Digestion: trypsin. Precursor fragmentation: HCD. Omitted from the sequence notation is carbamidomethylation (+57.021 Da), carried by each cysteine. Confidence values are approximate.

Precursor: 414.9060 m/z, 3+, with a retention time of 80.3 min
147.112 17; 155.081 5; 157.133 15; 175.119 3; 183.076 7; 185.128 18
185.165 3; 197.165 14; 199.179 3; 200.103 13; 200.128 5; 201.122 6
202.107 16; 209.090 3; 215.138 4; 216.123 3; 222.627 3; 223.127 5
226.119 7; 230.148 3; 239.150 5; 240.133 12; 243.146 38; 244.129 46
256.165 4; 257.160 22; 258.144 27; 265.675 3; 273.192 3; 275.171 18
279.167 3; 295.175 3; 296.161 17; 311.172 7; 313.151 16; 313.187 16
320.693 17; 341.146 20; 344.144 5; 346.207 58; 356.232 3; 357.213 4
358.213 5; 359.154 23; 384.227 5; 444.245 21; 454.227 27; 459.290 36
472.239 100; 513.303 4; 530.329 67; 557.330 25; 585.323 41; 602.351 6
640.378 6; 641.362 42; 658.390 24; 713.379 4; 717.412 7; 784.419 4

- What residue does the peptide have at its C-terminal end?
  Lysine, written K.

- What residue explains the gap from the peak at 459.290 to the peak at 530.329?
  The distance between the peaks is 71.039, which fits the residue mass of alanine (A), 71.037.

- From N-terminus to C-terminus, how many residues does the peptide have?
  Number of residues: 11.

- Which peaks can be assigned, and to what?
  * 147.112 = y1
* 275.171 = y2
* 346.207 = y3
* 459.290 = y4
* 230.148 = y4^2
* 530.329 = y5
* 658.390 = y6
* 244.129 = b2
* 359.154 = b3
* 472.239 = b4
* 585.323 = b5
* 713.379 = b6
* 784.419 = b7
* 257.160 = y2-18
* 258.144 = y2-17
* 513.303 = y5-17
* 641.362 = y6-17
* 226.119 = b2-18
* 341.146 = b3-18
* 454.227 = b4-18
* 444.245 = a4
* 557.330 = a5
* 157.133 = internal-AL-28
* 185.128 = internal-AL
* 200.103 = internal-QA
* 256.165 = internal-ALA
* 313.187 = internal-IQA
* 344.144 = internal-DDL

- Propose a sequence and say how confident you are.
  KDDLIQALAQK
Conf.: almost certain, 98%